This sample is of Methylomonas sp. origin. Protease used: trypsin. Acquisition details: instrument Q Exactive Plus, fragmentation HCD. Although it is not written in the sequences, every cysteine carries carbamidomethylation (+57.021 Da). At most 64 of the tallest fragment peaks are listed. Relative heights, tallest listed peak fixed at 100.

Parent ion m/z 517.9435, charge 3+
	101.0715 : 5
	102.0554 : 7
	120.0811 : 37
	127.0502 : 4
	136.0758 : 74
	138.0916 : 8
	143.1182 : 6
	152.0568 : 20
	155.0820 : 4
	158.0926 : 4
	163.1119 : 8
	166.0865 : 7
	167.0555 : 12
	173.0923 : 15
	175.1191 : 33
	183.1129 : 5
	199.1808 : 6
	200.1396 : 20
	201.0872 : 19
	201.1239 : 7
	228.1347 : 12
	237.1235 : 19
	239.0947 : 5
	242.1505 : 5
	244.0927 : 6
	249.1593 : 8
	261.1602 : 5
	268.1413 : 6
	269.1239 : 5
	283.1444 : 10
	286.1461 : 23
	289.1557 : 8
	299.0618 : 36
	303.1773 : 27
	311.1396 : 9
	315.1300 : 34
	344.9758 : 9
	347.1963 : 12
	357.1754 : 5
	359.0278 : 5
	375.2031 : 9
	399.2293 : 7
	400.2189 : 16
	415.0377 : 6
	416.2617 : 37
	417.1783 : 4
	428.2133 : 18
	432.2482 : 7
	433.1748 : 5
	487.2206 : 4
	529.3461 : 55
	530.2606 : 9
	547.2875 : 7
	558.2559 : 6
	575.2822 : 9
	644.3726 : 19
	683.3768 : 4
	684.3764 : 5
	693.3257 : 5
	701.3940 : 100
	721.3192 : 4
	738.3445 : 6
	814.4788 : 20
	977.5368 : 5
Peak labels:
y1 +R 175.1191
y2 +Q 303.1773
y3 +I 416.2617
y4 +L 529.3461
y5 +D 644.3726
y6 +G 701.3940
y7 +I 814.4788
y8 +Y 977.5368
b2 +AE 201.0872
b3 +N 315.1300
b4 +I 428.2133
b5 +F 575.2822
b6 +Y 738.3445
y1-NH3 158.0926
y6-H2O 683.3768
b5-NH3 558.2559
b6-NH3 721.3192
a2 173.0923
a4 400.2189
a5 547.2875
int. NI-CO 200.1396
int. NI 228.1347
int. IQ 242.1505
int. EN 244.0927
int. IF 261.1602
int. FY-CO 283.1444
int. FY 311.1396
int. ENI 357.1754
int. NIF 375.2031
immonium Q 101.0715
immonium E 102.0554
immonium F 120.0811
immonium Y 136.0758
Plausible peptides:
1. AENIFYIGDLIQR: very high, 99%
Mods: none
Elemental formula: C71H110N18O21
Monoisotopic mass: 1550.8093 Da
Error: -0.4 ppm
Cleavages seen: 11 of 12
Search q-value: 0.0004
Order taken from the database: A1-E2